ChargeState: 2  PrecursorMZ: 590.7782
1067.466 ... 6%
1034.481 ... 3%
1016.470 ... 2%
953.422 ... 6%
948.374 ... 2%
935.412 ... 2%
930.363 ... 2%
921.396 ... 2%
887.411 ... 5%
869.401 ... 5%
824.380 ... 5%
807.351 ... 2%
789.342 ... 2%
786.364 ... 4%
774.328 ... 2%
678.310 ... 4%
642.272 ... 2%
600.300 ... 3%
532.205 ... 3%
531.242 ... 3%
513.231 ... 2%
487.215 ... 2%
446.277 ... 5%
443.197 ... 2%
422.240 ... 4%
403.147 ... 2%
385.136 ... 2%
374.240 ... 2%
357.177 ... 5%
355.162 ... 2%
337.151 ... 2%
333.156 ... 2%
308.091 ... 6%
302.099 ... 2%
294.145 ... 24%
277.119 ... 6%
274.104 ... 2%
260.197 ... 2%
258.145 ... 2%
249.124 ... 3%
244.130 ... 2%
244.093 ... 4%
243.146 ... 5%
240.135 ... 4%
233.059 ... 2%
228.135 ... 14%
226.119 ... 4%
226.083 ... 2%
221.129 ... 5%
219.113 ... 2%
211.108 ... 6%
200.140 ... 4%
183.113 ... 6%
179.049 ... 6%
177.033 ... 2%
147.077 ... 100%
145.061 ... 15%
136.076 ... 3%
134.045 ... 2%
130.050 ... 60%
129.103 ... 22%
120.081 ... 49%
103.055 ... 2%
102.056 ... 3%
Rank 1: INEKDGETFQ
Confidence in the match: near certain
Error: +0.9 ppm; Bond coverage: 7 of 9; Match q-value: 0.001; Precursor neutral mass: 1179.542 Da; Order taken from the database: K4-D5, G6-E7
Marked peaks:
1067.466 ... 6% (y9)
1034.481 ... 3% (b9)
1016.470 ... 2% (b9-H2O)
953.422 ... 6% (y8)
948.374 ... 2% (?)
935.412 ... 2% (y8-H2O)
930.363 ... 2% (?)
921.396 ... 2% (?)
887.411 ... 5% (b8)
869.401 ... 5% (b8-H2O)
824.380 ... 5% (y7)
807.351 ... 2% (y7-NH3)
789.342 ... 2% (?)
786.364 ... 4% (b7)
774.328 ... 2% (?)
678.310 ... 4% (?)
642.272 ... 2% (?)
600.300 ... 3% (b5)
532.205 ... 3% (?)
531.242 ... 3% (?)
513.231 ... 2% (?)
487.215 ... 2% (internal NEKD)
446.277 ... 5% (?)
443.197 ... 2% (?)
422.240 ... 4% (?)
403.147 ... 2% (internal DGET)
385.136 ... 2% (?)
374.240 ... 2% (?)
357.177 ... 5% (b3)
355.162 ... 2% (?)
337.151 ... 2% (?)
333.156 ... 2% (?)
308.091 ... 6% (?)
302.099 ... 2% (internal DGE)
294.145 ... 24% (y2)
277.119 ... 6% (y2-NH3)
274.104 ... 2% (?)
260.197 ... 2% (?)
258.145 ... 2% (internal EK)
249.124 ... 3% (internal TF)
244.130 ... 2% (internal KD)
244.093 ... 4% (internal NE)
243.146 ... 5% (?)
240.135 ... 4% (internal EK-H2O)
233.059 ... 2% (?)
228.135 ... 14% (b2)
226.119 ... 4% (?)
226.083 ... 2% (internal NE-H2O)
221.129 ... 5% (internal TF-CO)
219.113 ... 2% (?)
211.108 ... 6% (b2-NH3)
200.140 ... 4% (a2)
183.113 ... 6% (?)
179.049 ... 6% (?)
177.033 ... 2% (?)
147.077 ... 100% (y1)
145.061 ... 15% (?)
136.076 ... 3% (?)
134.045 ... 2% (?)
130.050 ... 60% (y1-NH3)
129.103 ... 22% (?)
120.081 ... 49% (Imm-F)
103.055 ... 2% (?)
102.056 ... 3% (Imm-E)

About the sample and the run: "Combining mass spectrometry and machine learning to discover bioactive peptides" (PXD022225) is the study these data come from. Sample organism: Mus musculus. Conditions of this sample: material: liver; strain: C57BL/KS; genotype: Lepr db/+; health: lean control; time: age 15 weeks. Measurement was carried out with no protease digestion. Fragmentation was carried out by HCD.